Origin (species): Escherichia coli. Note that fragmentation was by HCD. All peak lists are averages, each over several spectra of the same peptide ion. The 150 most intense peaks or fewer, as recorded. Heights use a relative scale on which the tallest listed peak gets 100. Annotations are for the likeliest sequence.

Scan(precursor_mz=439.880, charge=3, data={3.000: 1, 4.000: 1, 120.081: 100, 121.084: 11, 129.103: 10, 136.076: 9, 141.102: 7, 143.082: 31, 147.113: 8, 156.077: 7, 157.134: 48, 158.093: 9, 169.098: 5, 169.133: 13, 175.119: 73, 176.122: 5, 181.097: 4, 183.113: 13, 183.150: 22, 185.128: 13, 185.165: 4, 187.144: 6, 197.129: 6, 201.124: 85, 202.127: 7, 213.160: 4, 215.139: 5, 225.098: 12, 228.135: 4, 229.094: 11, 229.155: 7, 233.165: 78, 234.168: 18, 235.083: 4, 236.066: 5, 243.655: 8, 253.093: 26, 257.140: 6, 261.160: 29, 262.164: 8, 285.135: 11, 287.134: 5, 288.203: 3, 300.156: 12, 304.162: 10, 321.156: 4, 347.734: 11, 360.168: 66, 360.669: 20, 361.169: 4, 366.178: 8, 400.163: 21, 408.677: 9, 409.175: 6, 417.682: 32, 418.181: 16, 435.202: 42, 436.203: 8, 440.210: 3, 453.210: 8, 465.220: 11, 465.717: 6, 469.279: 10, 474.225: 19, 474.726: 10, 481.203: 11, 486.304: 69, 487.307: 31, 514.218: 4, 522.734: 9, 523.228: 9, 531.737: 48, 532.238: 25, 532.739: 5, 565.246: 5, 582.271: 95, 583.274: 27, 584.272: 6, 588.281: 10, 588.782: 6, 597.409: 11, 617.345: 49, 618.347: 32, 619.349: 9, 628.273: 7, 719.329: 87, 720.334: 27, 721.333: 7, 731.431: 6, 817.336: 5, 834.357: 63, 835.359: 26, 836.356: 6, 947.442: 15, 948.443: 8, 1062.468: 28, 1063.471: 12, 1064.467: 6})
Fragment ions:
imm(F) 120.081
imm(F) 13C 121.084
b(2) 143.082
internal AI-CO 157.134
y(1)-NH3 158.093
y(1) 175.119
y(1) 13C 176.122
internal AI 185.128
internal DH-CO 225.098
internal DH 253.093
internal HF-CO 257.140
internal HF 285.135
y(2)-NH3 287.134
internal AID 300.156
y(2) 304.162
y(5) 2+ 360.168
y(5) 2+ 13C 360.669
y(5) 2+ 13C2 361.169
internal IDH 366.178
internal DHF 400.163
y(6)-H2O 2+ 408.677
y(6)-H2O 2+ 13C 409.175
y(6) 2+ 417.682
y(6) 2+ 13C 418.181
y(3) 435.202
y(3) 13C 436.203
y(7)-H2O 2+ 465.220
y(7)-H2O 2+ 13C 465.717
y(7) 2+ 474.225
y(7) 2+ 13C 474.726
internal DIDH 481.203
y(8)-H2O 2+ 522.734
y(8)-NH3 2+ 523.228
y(8) 2+ 531.737
y(8) 2+ 13C 532.238
y(8) 2+ 13C2 532.739
y(4)-NH3 565.246
y(4) 582.271
y(4) 13C 583.274
y(4) 13C2 584.272
y(9) 2+ 588.281
y(9) 2+ 13C 588.782
y(5) 719.329
y(5) 13C 720.334
y(5) 13C2 721.333
y(6)-NH3 817.336
y(6) 834.357
y(6) 13C 835.359
y(6) 13C2 836.356
y(7) 947.442
y(7) 13C 948.443
y(8) 1062.468
y(8) 13C 1063.471
y(8) 13C2 1064.467
Hits:
1) AAIDIDHFMER	0.99
PTMs: none | Calculated monoisotopic mass: 1316.6183 Da | Source protein: Inner membrane protein YebE (yebE, P33218) | Location: 176-186 | Protein's organism: Escherichia coli | Order not shown by the fragments: none